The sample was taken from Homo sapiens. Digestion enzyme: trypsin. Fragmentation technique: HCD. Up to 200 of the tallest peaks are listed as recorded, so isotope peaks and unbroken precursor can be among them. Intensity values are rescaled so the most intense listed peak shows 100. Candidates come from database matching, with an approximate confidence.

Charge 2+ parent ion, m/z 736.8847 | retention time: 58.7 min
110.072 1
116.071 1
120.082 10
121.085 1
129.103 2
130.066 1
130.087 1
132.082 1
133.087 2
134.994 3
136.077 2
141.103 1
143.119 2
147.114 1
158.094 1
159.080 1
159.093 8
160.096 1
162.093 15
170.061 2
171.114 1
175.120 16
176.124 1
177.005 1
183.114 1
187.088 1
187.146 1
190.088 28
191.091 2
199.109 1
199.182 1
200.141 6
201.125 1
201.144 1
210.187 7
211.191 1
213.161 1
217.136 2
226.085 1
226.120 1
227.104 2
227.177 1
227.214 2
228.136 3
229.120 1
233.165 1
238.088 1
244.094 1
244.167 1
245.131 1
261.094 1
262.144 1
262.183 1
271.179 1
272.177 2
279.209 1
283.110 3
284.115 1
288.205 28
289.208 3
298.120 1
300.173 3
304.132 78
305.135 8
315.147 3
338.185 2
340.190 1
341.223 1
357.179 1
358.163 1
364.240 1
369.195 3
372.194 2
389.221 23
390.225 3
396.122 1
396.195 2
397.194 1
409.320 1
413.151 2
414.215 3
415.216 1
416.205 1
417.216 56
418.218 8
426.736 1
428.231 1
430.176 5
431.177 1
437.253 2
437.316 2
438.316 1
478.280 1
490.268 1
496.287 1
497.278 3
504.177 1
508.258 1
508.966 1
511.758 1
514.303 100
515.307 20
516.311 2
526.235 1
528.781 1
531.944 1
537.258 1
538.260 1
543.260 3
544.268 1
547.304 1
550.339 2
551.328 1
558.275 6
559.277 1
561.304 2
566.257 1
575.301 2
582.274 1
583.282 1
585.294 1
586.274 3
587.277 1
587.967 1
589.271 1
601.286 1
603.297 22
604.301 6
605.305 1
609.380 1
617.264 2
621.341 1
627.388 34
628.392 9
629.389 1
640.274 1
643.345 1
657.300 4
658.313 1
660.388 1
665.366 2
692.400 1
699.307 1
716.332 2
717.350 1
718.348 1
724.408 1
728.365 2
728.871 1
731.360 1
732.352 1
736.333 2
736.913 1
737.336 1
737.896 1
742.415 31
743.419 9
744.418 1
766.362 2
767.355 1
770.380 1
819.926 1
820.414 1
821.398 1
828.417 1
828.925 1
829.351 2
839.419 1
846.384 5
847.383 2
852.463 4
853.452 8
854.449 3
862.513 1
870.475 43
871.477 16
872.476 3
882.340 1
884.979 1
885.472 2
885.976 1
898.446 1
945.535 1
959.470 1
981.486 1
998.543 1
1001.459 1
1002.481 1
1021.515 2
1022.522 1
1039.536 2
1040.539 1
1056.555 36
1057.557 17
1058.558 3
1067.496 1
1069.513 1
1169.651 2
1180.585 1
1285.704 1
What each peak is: 120.082 F immonium; 121.085 F immonium isotope; 158.094 y1-NH3; 159.093 W immonium; 160.096 W immonium isotope; 162.093 a1; 175.120 y1; 176.124 y1 isotope; 190.088 b1; 191.091 b1 isotope; 199.109 internal PE-CO; 200.141 internal NL-CO; 201.125 internal DL-CO; 201.144 internal NL-CO isotope; 227.104 internal PE; 228.136 internal NL; 229.120 internal DL; 244.094 internal QD; 271.179 y2-NH3; 272.177 internal LW-CO; 288.205 y2; 289.208 y2 isotope; 300.173 internal LW; 304.132 b2; 305.135 b2 isotope; 315.147 internal WQ; 340.190 internal LPE; 357.179 internal QDL; 389.221 a3; 390.225 a3 isotope; 414.215 internal NLW; 415.216 internal NLW isotope; 417.216 b3; 418.218 b3 isotope; 426.736 y7-H2O++; 428.231 internal LWQ; 430.176 internal WQD; 431.177 internal WQD isotope; 496.287 y4-H2O; 497.278 y4-NH3; 514.303 y4; 515.307 y4 isotope; 516.311 y4 2nd isotope; 528.781 y8++; 543.260 internal LWQD; 544.268 internal LWQD isotope; 575.301 a4; 586.274 b4-NH3; 587.277 b4-NH3 isotope; 603.297 b4; 604.301 b4 isotope; 605.305 b4 2nd isotope; 609.380 y5-H2O; 627.388 y5; 628.392 y5 isotope; 724.408 y6-H2O; 731.360 b5; 742.415 y6; 743.419 y6 isotope; 744.418 y6 2nd isotope; 829.351 b6-NH3; 846.384 b6; 847.383 b6 isotope; 852.463 y7-H2O; 853.452 y7-NH3; 854.449 y7-NH3 isotope; 870.475 y7; 871.477 y7 isotope; 872.476 y7 2nd isotope; 959.470 b7; 1039.536 y8-NH3; 1040.539 y8-NH3 isotope; 1056.555 y8; 1057.557 y8 isotope; 1058.558 y8 2nd isotope; 1169.651 y9
Sequence: [Acetyl]-FNLWQDLPEIR
Estimated confidence: confident
Modifications: acetylation on the N-terminus
Molecular formula: C69H101N17O19
Calculated mass: 1471.7460 Da
Precursor error: +6.0 ppm
Protein match: Ephexin-1 (NGEF, Q8N5V2)